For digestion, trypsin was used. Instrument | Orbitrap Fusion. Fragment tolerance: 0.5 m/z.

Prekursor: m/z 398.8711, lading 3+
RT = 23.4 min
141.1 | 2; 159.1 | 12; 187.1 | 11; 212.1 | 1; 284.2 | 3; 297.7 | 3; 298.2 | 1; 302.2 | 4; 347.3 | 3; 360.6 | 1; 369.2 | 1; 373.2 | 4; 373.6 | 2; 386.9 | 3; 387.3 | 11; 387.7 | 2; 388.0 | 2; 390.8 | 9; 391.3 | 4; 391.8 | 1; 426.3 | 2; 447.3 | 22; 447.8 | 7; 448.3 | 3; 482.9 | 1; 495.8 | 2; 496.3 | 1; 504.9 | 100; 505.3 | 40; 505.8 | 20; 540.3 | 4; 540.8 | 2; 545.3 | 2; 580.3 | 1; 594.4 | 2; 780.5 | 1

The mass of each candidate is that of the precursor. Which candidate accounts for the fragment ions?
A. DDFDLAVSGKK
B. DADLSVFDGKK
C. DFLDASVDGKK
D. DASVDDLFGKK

Best fit: B
The counts of b and y ions that match are 2 for A, 10 for B, 2 for C and 4 for D.

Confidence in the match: 0.99
Peak identities:
504.9 → y9++
447.3 → y4
159.1 → a2
387.3 → a4
187.1 → b2
390.8 → y7++
540.3 → y10++
302.2 → b3
347.3 → y6++
297.7 → y5++
284.2 → b3-H2O
594.4 → y5
495.8 → y9-H2O++
780.5 → y7